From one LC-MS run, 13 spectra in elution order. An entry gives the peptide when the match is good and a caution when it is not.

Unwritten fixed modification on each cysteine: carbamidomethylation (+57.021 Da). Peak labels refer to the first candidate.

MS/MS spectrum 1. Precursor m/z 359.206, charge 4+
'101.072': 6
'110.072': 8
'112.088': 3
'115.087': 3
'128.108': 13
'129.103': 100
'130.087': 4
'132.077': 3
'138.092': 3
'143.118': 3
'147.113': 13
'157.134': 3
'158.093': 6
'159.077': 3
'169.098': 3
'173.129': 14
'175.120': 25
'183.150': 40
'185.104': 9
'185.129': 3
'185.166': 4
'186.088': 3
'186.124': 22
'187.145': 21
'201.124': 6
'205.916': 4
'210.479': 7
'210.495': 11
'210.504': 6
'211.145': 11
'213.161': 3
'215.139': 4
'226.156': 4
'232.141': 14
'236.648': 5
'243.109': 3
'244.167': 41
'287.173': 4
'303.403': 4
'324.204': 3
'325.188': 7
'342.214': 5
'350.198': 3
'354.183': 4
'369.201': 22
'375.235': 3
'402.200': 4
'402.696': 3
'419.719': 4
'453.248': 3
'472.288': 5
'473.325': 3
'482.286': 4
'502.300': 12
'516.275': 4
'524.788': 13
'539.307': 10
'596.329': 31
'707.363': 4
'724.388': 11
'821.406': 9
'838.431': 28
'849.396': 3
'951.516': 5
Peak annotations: 175.120 -> y1 +R | 232.141 -> y2 +G | 369.201 -> y3 +H | 185.104 -> y3^2 | 482.286 -> y4 +I | 539.307 -> y5 +G | 596.329 -> y6 +G | 724.388 -> y7 +Q | 838.431 -> y8 +N | 419.719 -> y8^2 | 951.516 -> y9 +I | 524.788 -> y10^2 +P | 350.198 -> y10^3 | 201.124 -> b2 +VT | 158.093 -> y1-NH3 | 707.363 -> y7-NH3 | 354.183 -> y7-NH3^2 | 821.406 -> y8-NH3 | 516.275 -> y10-NH3^2 | 173.129 -> a2 | 243.109 -> int QGG | 287.173 -> int TGK | 325.188 -> int PIN | 453.248 -> int PINQ | 101.072 -> imm. Q | 110.072 -> imm. H | 112.088 -> imm. R-NH3
Assignment: VTGKPINQGGIHGR
P(correct): 99%
Theoretical neutral mass: 1432.7899 Da
Protein: Glutamate dehydrogenase, mitochondrial (Gdh, P54385)
Specificity: one end was not made by the enzyme

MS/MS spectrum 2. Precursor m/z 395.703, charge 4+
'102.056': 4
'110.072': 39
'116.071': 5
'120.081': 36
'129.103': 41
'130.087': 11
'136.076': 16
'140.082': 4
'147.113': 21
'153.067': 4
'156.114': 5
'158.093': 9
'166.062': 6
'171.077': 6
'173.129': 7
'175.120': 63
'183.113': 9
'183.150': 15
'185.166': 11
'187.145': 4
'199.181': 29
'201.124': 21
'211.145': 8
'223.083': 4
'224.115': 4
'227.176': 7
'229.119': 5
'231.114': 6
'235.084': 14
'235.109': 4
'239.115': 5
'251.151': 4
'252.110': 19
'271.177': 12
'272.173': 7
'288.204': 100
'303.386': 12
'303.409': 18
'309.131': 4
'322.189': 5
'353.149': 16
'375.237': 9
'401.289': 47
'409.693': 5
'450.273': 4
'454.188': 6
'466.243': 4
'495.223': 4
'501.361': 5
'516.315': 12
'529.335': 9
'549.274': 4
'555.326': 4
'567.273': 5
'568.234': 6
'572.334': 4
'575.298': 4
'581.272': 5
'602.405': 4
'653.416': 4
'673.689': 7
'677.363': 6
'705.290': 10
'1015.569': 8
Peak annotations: 175.120 -> y1 +R | 288.204 -> y2 +L | 401.289 -> y3 +I | 516.315 -> y4 +D | 252.110 -> b2 +NH | 309.131 -> b3 +G | 235.084 -> b4^2 +C | 568.234 -> b5 +V | 705.290 -> b6 +H | 353.149 -> b6^2 | 409.693 -> b7^2 +I | 158.093 -> y1-NH3 | 271.177 -> y2-NH3 | 555.326 -> y5-H2O | 495.223 -> b9-NH3^2 | 224.115 -> a2 | 173.129 -> int IS-CO | 183.113 -> int IS-H2O | 199.181 -> int IL-CO | 201.124 -> int IS | 227.176 -> int IL | 229.119 -> int DI | 251.151 -> int HI | 454.188 -> int HGCV | 110.072 -> imm. H
Assignment: NHGCVHISTGDILR selected as M+1
P(correct): 99%
Theoretical neutral mass: 1577.7733 Da
Protein: GTP:AMP phosphotransferase, mitochondrial (Ak3, Q9VGU6)

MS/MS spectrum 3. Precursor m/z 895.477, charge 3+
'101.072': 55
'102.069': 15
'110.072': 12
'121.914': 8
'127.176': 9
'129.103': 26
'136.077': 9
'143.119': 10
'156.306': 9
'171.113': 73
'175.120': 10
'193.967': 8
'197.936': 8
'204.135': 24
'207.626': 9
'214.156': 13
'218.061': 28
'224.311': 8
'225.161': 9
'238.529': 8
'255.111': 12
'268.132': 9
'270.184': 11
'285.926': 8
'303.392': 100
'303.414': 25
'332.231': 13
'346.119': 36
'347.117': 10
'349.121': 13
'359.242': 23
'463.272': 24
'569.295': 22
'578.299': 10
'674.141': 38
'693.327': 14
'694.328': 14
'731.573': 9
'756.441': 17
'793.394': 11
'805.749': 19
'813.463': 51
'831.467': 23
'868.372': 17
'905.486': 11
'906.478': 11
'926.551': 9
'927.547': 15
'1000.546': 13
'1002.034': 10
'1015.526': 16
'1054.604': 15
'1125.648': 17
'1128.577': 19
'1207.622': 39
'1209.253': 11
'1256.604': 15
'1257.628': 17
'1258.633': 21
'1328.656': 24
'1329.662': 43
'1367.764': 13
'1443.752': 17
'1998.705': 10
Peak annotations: 175.120 -> y1 +R | 359.242 -> y3 +LA | 756.441 -> y7 | 813.463 -> y8 +G | 926.551 -> y9 +I | 1054.604 -> y10 +Q | 1125.648 -> y11 +A | 1367.764 -> y13 +IE | 1015.526 -> y18^2 | 1207.622 -> y22^2 | 171.113 -> b2 +VA | 270.184 -> b3 +V | 143.119 -> a2 | 101.072 -> imm. Q | 110.072 -> imm. H | 927.547 -> y9+i
Assignment: VAVPSTVHCDHLIEAQIGGPKDLAR selected as M+1
P(correct): 90%
Theoretical neutral mass: 2682.3912 Da
Protein: Aconitate hydratase, mitochondrial (mAcon1, Q9VIE8)

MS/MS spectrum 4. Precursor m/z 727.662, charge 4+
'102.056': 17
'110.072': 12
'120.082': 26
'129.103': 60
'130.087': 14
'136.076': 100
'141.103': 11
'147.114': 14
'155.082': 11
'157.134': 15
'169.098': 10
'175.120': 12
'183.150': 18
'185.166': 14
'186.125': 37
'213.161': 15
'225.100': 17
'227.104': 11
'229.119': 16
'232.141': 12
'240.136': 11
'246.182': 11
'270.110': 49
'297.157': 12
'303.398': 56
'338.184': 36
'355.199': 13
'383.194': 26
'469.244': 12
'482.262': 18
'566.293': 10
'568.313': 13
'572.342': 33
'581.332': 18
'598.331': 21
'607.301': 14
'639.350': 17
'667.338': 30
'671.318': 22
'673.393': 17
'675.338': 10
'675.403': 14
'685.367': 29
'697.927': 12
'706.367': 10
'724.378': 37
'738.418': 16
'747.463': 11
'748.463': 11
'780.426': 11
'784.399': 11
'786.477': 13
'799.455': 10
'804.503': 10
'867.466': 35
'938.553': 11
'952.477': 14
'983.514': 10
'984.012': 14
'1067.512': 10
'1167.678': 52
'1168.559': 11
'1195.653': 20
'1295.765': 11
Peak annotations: 147.114 -> y1 +K | 246.182 -> y2 +V | 572.342 -> y5 +PTQ | 673.393 -> y6 +T | 786.477 -> y7 +L | 1167.678 -> y11 | 1295.765 -> y12 +K | 697.927 -> y13^2 +V | 747.463 -> y14^2 +V | 938.553 -> y18^2 | 169.098 -> b2 +AP | 240.136 -> b3 +A | 469.244 -> b5 +QT | 639.350 -> b7 +AV | 738.418 -> b8 +V | 867.466 -> b9 +E | 129.103 -> y1-H2O | 130.087 -> y1-NH3 | 141.103 -> a2 | 270.110 -> int PGD | 297.157 -> int PAQ | 383.194 -> int PGDI | 482.262 -> int PGDIV | 568.313 -> int PAQTAV | 581.332 -> int PGDIVV | 102.056 -> imm. E | 136.076 -> imm. Y
Assignment: APAQTAVVEYPGDIVVKPGQVLTPTQVK selected as M+2
P(correct): 99%
Theoretical neutral mass: 2904.5961 Da
Protein: GH25425p (Dmel\CG6180, Q9VK60)

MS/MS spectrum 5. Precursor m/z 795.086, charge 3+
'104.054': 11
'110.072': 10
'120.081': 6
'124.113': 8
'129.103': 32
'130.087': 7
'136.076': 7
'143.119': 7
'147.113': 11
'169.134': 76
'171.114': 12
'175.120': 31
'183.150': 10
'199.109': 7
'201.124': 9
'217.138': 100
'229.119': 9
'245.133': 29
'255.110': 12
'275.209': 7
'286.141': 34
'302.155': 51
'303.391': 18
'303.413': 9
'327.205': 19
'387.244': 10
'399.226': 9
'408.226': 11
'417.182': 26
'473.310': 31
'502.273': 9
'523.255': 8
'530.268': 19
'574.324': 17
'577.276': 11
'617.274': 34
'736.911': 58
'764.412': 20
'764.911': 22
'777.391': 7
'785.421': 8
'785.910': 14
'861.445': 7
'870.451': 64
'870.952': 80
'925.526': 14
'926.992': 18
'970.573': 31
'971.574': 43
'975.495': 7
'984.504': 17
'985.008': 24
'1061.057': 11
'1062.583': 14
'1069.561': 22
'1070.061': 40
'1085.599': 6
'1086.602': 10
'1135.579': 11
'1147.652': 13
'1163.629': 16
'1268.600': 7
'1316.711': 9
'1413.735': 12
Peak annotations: 147.113 -> y1 +K | 275.209 -> y2 +K | 473.310 -> y4 +PT | 925.526 -> y8 | 1062.583 -> y9 +H | 1163.629 -> y10 +T | 764.412 -> y14^2 | 870.451 -> y16^2 +PD | 926.992 -> y17^2 +L | 984.504 -> y18^2 +D | 1069.561 -> y20^2 +GL | 245.133 -> b2 +IM | 302.155 -> b3 +G | 530.268 -> b5 +LD | 129.103 -> y1-H2O | 130.087 -> y1-NH3 | 861.445 -> y16-H2O^2 | 975.495 -> y18-H2O^2 | 1061.057 -> y20-NH3^2 | 217.138 -> a2 | 502.273 -> a5 | 286.141 -> int GLD | 327.205 -> int PTK | 399.226 -> int GLDL | 417.182 -> int MGLD | 577.276 -> int PDGGHL | 104.054 -> imm. M | 110.072 -> imm. H | 120.081 -> imm. F | 764.911 -> y14^2+i | 870.952 -> y16^2+i | 985.008 -> y18^2+i | 1070.061 -> y20^2+i
Assignment: IMGLDLPDGGHLTHGFFTPTKK selected as M+1
P(correct): 99%
Theoretical neutral mass: 2381.2202 Da
Protein: Serine hydroxymethyltransferase (Shmt, Q9W457)

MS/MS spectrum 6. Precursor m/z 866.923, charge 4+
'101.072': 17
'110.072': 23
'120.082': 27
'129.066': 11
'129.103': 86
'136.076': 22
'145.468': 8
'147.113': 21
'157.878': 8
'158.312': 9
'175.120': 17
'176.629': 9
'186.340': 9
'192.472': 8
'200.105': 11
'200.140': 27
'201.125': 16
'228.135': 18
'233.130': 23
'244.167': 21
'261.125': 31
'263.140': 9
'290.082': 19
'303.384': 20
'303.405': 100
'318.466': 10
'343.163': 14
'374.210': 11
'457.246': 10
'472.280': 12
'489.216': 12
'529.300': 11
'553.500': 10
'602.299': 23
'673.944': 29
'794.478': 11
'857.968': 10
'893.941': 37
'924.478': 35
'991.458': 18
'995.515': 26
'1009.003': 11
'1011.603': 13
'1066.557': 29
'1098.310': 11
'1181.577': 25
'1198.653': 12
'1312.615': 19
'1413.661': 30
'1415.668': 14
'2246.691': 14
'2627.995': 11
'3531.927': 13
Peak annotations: 147.113 -> y1 +K | 924.478 -> y8 | 995.515 -> y9 +A | 1066.557 -> y10 +A | 1181.577 -> y11 +D | 1312.615 -> y12 +M | 1413.661 -> y13 +T | 893.941 -> y16^2 +PYL | 200.140 -> b2 +AK | 489.216 -> b4 +CE | 602.299 -> b5 +L | 991.458 -> b9 | 129.103 -> y1-H2O | 200.105 -> int AAG | 343.163 -> int DIN | 374.210 -> int LPY | 101.072 -> imm. Q | 110.072 -> imm. H | 136.076 -> imm. Y
Assignment: AKCELSSSQQTDINLPYLTMDAAGPQHMNLK selected as M+3
P(correct): 65%
Also possible: AKCELSSSQQTDIN(deam)LPYLTMDAAGPQHMNLK selected as M+2 (20%)
Protein: Heat shock 70 kDa protein cognate 5 (Hsc70-5, P29845)

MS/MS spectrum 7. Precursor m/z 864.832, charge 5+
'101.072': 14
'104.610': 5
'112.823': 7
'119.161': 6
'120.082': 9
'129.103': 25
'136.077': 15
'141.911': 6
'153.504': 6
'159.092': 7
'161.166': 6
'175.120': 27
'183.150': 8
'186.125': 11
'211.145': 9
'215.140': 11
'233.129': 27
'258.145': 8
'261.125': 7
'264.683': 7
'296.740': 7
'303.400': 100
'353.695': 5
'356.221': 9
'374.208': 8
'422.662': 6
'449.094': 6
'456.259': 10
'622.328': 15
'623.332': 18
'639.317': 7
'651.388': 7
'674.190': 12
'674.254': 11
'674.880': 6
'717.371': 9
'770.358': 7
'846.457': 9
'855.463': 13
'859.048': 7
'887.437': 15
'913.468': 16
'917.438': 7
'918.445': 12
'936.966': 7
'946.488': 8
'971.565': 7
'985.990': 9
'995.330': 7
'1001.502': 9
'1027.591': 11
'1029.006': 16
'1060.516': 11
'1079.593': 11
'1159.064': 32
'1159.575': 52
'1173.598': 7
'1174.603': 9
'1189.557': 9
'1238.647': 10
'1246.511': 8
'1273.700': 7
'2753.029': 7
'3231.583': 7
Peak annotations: 175.120 -> y1 +R | 913.468 -> y16^2 | 1029.006 -> y19^2 +SGS | 1159.064 -> y21^2 +PY | 456.259 -> b4 | 717.371 -> b6 +FN | 1060.516 -> b9 +LDD | 1189.557 -> b10 +E | 887.437 -> b15^2 | 936.966 -> b16^2 +V | 258.145 -> int TGV | 101.072 -> imm. Q | 120.082 -> imm. F | 136.077 -> imm. Y | 159.092 -> imm. W | 1159.575 -> y21^2+i
Assignment: GRELFNLDDEKWGVNVQPYSGSPANLAVYTGVCRPHDR selected as M+3
P(correct): 85%
Theoretical neutral mass: 4316.0821 Da
Protein: Serine hydroxymethyltransferase (Shmt, Q9W457)

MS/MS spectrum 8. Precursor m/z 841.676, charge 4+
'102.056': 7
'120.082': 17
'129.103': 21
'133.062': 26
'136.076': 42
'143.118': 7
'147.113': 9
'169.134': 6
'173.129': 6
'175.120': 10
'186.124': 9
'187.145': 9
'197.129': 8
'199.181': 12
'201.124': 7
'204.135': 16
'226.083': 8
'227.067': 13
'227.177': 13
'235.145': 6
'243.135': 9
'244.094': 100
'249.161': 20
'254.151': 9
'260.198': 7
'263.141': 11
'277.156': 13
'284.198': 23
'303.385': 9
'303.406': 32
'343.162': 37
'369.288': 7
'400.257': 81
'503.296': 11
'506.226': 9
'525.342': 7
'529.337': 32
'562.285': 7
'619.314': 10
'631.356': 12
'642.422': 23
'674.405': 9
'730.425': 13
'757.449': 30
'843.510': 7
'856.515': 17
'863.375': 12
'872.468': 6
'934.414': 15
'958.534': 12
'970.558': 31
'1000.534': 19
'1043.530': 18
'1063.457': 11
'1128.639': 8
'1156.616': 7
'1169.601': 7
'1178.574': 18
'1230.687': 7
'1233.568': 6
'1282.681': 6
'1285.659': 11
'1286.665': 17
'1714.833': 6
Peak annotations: 147.113 -> y1 +K | 260.198 -> y2 +I | 529.337 -> y5 +PTA | 642.422 -> y6 +L | 757.449 -> y7 +D | 856.515 -> y8 +V | 970.558 -> y9 +N | 1714.833 -> y15 | 244.094 -> b2 +DQ | 343.162 -> b3 +V | 506.226 -> b4 +Y | 619.314 -> b5 +L | 129.103 -> y1-H2O | 226.083 -> b2-H2O | 227.067 -> b2-NH3 | 102.056 -> imm. E | 136.076 -> imm. Y
Assignment: DQVYLASLETLDNGKPYSM(ox)SYNVDLPTAIK selected as M+2
P(correct): 80%
Also possible: DQVYLASLETLDN(deam)GKPYSM(ox)SYNVDLPTAIK selected as M+1 (10%)

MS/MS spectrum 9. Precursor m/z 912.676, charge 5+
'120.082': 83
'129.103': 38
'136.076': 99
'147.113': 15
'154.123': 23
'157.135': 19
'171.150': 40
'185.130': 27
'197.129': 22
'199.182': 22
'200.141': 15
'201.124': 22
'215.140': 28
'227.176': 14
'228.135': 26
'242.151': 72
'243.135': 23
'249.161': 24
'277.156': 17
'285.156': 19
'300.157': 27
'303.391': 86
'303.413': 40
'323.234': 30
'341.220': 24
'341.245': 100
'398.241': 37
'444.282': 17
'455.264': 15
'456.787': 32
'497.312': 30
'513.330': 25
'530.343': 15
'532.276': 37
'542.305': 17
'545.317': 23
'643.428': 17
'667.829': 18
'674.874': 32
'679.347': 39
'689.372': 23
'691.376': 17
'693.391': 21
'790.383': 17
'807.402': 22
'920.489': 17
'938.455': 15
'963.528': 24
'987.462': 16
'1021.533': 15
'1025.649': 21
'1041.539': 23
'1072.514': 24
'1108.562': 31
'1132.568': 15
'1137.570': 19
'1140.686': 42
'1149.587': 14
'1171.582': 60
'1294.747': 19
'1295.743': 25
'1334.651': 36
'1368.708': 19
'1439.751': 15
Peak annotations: 530.343 -> y4 | 643.428 -> y5 +I | 456.787 -> y8^2 +PTA | 1025.649 -> y9 +L | 513.330 -> y9^2 | 1140.686 -> y10 +D | 1041.539 -> y18^2 | 185.130 -> b2 +LA | 300.157 -> b3 +D | 1072.514 -> b9 | 1171.582 -> b10 +V | 1334.651 -> b11 +Y | 667.829 -> b11^2 | 157.135 -> a2 | 136.076 -> imm. Y
Assignment: LADLMERDQVYLASLETLDNGKPYSMSYNVDLPTAIKNLR selected as M+2
P(correct): 75%
Also possible: LADLMERDQVYLASLETLDN(deam)GKPYSMSYNVDLPTAIKNLR selected as M+1 (15%)

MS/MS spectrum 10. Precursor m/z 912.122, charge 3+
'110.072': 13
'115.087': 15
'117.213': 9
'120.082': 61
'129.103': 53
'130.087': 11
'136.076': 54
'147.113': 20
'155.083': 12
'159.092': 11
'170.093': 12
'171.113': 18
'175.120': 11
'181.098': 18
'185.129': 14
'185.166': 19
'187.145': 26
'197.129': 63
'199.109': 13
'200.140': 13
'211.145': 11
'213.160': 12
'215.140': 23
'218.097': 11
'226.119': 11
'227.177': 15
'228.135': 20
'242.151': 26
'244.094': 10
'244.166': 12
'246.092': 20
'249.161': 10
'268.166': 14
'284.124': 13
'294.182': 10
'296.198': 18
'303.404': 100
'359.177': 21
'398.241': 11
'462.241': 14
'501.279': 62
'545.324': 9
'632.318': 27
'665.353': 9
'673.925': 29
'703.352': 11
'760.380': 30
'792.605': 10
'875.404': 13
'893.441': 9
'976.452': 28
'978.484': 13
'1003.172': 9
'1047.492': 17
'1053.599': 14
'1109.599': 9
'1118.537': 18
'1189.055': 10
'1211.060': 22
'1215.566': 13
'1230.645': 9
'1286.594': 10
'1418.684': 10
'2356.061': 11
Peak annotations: 175.120 -> y1 +R | 501.279 -> y4 +PQT | 632.318 -> y5 +M | 703.352 -> y6 +A | 760.380 -> y7 +G | 875.404 -> y8 +D | 976.452 -> y9 +T | 1047.492 -> y10 +A | 1118.537 -> y11 +A | 246.092 -> b2 +NM | 359.177 -> b3 +I | 1286.594 -> b13-H2O | 218.097 -> a2 | 242.151 -> int GAI | 244.094 -> int DGA
Assignment: NMITGTAQMDGAILVVAATDGAMPQTR selected as M+1
P(correct): 90%
Theoretical neutral mass: 2732.3296 Da

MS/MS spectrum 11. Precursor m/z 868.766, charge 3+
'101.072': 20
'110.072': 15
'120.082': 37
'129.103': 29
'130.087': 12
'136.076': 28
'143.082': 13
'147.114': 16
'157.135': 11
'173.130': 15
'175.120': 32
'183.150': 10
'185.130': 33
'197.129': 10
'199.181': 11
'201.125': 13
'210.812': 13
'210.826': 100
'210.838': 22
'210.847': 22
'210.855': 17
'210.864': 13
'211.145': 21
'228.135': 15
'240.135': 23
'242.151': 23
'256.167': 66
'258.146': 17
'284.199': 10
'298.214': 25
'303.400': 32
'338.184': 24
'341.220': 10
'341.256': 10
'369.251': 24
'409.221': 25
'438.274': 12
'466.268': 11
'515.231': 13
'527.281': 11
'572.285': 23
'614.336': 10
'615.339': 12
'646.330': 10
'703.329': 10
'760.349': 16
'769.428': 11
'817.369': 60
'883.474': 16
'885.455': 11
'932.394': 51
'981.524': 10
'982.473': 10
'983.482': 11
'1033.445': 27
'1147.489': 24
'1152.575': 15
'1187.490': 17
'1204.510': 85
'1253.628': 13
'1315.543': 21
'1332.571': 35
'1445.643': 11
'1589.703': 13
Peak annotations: 175.120 -> y1 +R | 338.184 -> y2 +Y | 409.221 -> y3 +A | 572.285 -> y4 +Y | 703.329 -> y5 +M | 760.349 -> y6 +G | 817.369 -> y7 +G | 932.394 -> y8 +D | 1033.445 -> y9 +T | 1147.489 -> y10 +N | 1204.510 -> y11 +G | 1332.571 -> y12 +Q | 1445.643 -> y13 +I | 1589.703 -> y15 +GS | 143.082 -> b2 +AA | 256.167 -> b3 +I | 369.251 -> b4 +I | 614.336 -> b6 +NM | 1187.490 -> y11-NH3 | 1315.543 -> y12-NH3 | 466.268 -> b5-NH3 | 883.474 -> b9-H2O | 341.256 -> a4 | 157.135 -> int AI-CO | 173.130 -> int SI-CO | 185.130 -> int AI | 201.125 -> int SI | 228.135 -> int IN | 240.135 -> int LGS-H2O | 242.151 -> int IQ | 258.146 -> int LGS | 284.199 -> int ILG | 298.214 -> int AII | 341.220 -> int IIN | 101.072 -> imm. Q | 136.076 -> imm. Y | 615.339 -> b6+i
Assignment: AAIINMSSILGSIQGNTDGGMYAYR selected as M+1
P(correct): 99%
Theoretical neutral mass: 2602.2520 Da
Protein: LD36273p (sni, Q9W3H4)

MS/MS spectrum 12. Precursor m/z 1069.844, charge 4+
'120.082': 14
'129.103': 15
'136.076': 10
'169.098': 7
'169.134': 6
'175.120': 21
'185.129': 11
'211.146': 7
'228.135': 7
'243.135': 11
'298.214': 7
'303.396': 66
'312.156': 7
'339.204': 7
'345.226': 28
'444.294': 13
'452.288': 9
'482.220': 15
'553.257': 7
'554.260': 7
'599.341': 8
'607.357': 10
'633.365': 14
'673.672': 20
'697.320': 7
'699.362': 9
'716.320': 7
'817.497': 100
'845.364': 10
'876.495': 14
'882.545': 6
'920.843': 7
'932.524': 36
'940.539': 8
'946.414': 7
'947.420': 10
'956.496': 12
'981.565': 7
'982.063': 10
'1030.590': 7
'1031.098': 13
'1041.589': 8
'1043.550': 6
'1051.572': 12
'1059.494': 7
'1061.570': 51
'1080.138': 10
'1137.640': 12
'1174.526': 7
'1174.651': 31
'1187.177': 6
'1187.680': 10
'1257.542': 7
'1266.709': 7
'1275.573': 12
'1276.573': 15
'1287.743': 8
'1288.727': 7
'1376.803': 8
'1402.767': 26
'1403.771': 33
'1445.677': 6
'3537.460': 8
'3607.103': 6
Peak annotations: 175.120 -> y1 +R | 345.226 -> y3 +GL | 444.294 -> y4 +V | 607.357 -> y5 +Y | 932.524 -> y8 +DPL | 1061.570 -> y9 +E | 1174.651 -> y10 +L | 1287.743 -> y11 +L | 1402.767 -> y12 +D | 185.129 -> b2 +LA | 298.214 -> b3 +L | 633.365 -> b6 +YTA | 817.497 -> b8 +LA | 1030.590 -> b19^2 | 1080.138 -> b20^2 +V | 1137.640 -> b21^2 +D | 1187.177 -> b22^2 +V | 1043.550 -> y9-H2O | 211.146 -> int LP | 228.135 -> int NI | 243.135 -> int LE | 136.076 -> imm. Y | 1031.098 -> b19^2+i | 1187.680 -> b22^2+i | 1403.771 -> y12+i
Assignment: LALYTALAGIKPHQCLPIVVDVGTNNIDLLEDPLYVGLR selected as M+2
P(correct): 75%
Also possible: LALYTALAGIKPHQCLPIVVDVGTN(deam)NIDLLEDPLYVGLR selected as M+1 (5%)
Protein: Malic enzyme (Men-b, E1JIZ4)

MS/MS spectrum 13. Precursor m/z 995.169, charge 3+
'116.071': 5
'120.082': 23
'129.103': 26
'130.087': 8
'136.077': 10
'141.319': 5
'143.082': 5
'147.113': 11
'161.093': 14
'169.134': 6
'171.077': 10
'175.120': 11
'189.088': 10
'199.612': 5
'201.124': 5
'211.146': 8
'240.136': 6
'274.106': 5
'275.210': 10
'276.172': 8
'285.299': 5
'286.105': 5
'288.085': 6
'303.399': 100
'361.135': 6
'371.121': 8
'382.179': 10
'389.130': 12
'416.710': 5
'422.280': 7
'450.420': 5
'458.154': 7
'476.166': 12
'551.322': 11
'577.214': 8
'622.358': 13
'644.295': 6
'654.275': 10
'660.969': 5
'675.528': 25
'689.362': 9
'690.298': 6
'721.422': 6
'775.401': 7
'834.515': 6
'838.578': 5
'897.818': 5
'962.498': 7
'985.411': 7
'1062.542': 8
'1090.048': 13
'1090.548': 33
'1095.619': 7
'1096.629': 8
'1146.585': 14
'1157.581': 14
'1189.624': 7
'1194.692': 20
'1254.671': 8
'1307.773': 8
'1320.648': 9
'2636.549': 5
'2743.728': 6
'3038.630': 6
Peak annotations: 147.113 -> y1 +K | 275.210 -> y2 +K | 422.280 -> y3 +F | 551.322 -> y4 +E | 622.358 -> y5 +A | 721.422 -> y6 +V | 834.515 -> y7 +L | 1095.619 -> y9 +NF | 1194.692 -> y10 +V | 1307.773 -> y11 +I | 1090.048 -> y19^2 | 1146.585 -> y20^2 +L | 189.088 -> b2 +ST | 361.135 -> b4 +N(deam)G | 476.166 -> b5 +D | 577.214 -> b6 +T | 690.298 -> b7 +L | 129.103 -> y1-H2O | 130.087 -> y1-NH3 | 171.077 -> b2-H2O | 286.105 -> b3-H2O | 458.154 -> b5-H2O | 161.093 -> a2 | 274.106 -> int TN(deam)G | 288.085 -> int N(deam)GD | 389.130 -> int TN(deam)GD | 120.082 -> imm. F | 1090.548 -> y19^2+i | 1096.629 -> y9+i
Assignment: STN(deam)GDTLLGGEDFDNHIVNFLVAEFKK selected as M+2
P(correct): 90%
Theoretical neutral mass: 2980.4454 Da
Protein: Heat shock 70 kDa protein cognate 5 (Hsc70-5, P29845)

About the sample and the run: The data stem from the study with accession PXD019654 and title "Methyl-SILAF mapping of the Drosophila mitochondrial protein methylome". Species sampled: Drosophila melanogaster. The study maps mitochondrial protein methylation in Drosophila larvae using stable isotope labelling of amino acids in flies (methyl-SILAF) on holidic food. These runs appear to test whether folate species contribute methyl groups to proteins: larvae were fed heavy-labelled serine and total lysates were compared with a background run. Larvae grown on holidic food with light or isotope-labelled serine; total larval proteins reduced, alkylated, trypsin-digested, desalted on C18; LC-MS/MS on Q Exactive HF. Cleaved with trypsin. Dissociation method: HCD.